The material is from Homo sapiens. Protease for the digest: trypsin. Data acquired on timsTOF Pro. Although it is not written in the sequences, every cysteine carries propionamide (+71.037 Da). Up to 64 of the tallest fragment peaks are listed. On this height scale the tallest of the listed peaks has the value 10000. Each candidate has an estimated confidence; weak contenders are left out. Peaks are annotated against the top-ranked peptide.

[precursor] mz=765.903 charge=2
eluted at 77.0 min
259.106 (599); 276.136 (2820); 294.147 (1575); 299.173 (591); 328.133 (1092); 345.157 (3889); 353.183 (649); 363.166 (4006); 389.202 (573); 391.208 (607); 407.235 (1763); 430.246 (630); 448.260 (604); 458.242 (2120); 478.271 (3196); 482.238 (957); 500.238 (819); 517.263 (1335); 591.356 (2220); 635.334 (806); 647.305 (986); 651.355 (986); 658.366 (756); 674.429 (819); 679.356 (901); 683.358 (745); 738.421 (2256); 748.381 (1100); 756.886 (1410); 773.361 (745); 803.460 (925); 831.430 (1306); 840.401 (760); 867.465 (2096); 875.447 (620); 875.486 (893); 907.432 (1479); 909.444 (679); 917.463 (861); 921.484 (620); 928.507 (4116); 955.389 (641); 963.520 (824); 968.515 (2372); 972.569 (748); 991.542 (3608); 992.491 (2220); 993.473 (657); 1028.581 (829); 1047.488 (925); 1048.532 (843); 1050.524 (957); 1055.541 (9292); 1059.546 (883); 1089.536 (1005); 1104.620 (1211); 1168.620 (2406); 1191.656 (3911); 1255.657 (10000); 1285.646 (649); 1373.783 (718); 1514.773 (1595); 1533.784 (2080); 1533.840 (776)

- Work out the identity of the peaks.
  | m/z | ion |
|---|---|
| 294.147 | y2 +M[Oxidation]K |
| 407.235 | y3 +L |
| 478.271 | y4 +A |
| 591.356 | y5 +L |
| 738.421 | y6 +F |
| 867.465 | y7 +E |
| 968.515 | y8 +T |
| 1055.541 | y9 +S |
| 1168.620 | y10 +I |
| 1255.657 | y11 +S |
| 276.136 | b2 +FQ |
| 363.166 | b3 +S |
| 674.429 | y6-CH4SO |
| 991.542 | y9-CH4SO |
| 1191.656 | y11-CH4SO |
| 683.358 | y12-H2O^2+ |
| 259.106 | b2-NH3 |
| 345.157 | b3-H2O |
| 458.242 | b4-H2O |
| 647.305 | b6-NH3 |
| 756.886 | precursor-H2O^2+ |
| 389.202 | int. SIST |

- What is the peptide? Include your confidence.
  {"FQSISTEFLALM[Oxidation]K": "99%"}

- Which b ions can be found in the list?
  b2 and b3.

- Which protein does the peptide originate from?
  Cytoplasmic dynein 1 heavy chain 1 (DYNC1H1, Q14204), residues 1568 to 1580.

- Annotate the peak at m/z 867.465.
  The peak at m/z 867.465 comes from y7, that is, the last 7 residues (EFLALMK), charge 1+.

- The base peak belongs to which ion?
  m/z 1255.657 is assigned as y11, that is, the last 11 residues (SISTEFLALMK), charge 1+.